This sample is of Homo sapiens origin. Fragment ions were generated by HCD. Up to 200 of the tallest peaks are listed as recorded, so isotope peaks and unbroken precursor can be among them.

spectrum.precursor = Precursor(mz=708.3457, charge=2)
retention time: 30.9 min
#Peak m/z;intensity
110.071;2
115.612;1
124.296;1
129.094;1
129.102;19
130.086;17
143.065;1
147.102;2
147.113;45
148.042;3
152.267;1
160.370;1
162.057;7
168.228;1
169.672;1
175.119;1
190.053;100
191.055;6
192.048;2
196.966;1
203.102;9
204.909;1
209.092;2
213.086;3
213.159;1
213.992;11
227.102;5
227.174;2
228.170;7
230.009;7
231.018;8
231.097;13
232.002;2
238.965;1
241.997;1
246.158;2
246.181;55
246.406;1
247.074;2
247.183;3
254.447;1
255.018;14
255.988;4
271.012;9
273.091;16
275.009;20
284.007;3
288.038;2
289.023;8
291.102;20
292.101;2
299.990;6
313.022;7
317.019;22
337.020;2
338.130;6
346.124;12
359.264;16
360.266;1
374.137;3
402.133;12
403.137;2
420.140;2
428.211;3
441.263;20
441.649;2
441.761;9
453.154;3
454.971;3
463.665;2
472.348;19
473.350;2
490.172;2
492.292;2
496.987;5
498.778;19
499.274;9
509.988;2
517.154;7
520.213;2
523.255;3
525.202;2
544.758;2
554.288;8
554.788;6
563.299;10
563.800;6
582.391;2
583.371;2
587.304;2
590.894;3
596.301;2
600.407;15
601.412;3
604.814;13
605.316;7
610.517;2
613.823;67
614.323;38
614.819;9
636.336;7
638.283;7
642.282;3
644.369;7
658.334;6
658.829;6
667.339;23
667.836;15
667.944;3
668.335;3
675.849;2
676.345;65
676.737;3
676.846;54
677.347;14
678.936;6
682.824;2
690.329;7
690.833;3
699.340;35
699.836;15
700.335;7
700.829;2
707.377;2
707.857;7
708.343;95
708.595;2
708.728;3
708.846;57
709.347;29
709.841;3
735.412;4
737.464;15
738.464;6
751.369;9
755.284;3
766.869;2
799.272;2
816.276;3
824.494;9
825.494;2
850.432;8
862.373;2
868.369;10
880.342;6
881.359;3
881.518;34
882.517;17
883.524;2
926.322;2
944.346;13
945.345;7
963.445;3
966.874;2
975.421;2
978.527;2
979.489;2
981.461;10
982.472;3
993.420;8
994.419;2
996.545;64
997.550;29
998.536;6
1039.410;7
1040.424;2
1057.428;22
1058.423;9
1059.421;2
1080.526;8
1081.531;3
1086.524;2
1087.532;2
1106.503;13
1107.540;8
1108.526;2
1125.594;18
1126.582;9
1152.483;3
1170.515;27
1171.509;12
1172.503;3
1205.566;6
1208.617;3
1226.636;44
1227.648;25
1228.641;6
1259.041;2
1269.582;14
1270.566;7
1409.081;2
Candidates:
* (carb)-M(ox)TENGSHQLIVK [fairly confident, 90%]
Elemental formula: C58H98N18O21S; Calculated mass: 1414.6875 Da; Precursor error: -7.5 ppm; Backbone bonds with an ion: 8 of 11; Protein match: Rho guanine nucleotide exchange factor 6 (ARHGEF6, Q15052); Measured neutral mass: 1414.677 Da
Peaks accounted for: p-CH4SO 2+ = 676.345, y2 = 246.181, p-CH4SO 2+ 13C = 676.846, y1 = 147.113, p-H2O 2+ = 699.340, y8 = 881.518, b10 = 1170.515, b9 = 1057.428, y8 2+ = 441.263, y1-H2O = 129.102, y4 = 472.348, y1-NH3 = 130.086, y8 13C = 882.517, y3 = 359.264, y5 = 600.407, y6 = 737.464, p-H2O 2+ 13C = 699.836, p-CH4SO 2+ 13C2 = 677.347, b11 = 1269.582, b8 = 944.346, y11-NH3 2+ = 604.814, b10 13C = 1171.509, b9 13C = 1058.423, y8 2+ 13C = 441.761, y7 = 824.494, y10-NH3 2+ = 554.288, p-H2O 2+ 13C2 = 700.335, b9-H2O = 1039.410, b8 13C = 945.345, y11-NH3 2+ 13C = 605.316, y2-H2O = 228.170, y6 13C = 738.464, y10-NH3 2+ 13C = 554.788, y2 13C = 247.183, y11-NH3 = 1208.617, y5 13C = 601.412, b10 13C2 = 1172.503, y9-NH3 = 978.527, y8 13C2 = 883.524, b9 13C2 = 1059.421, b7-NH3 = 799.272, b9-H2O 2+ = 520.213, y4 13C = 473.350, y7 13C = 825.494, internal-HQLI = 492.292, H immonium = 110.071, y5-NH3 = 583.371, y3 13C = 360.266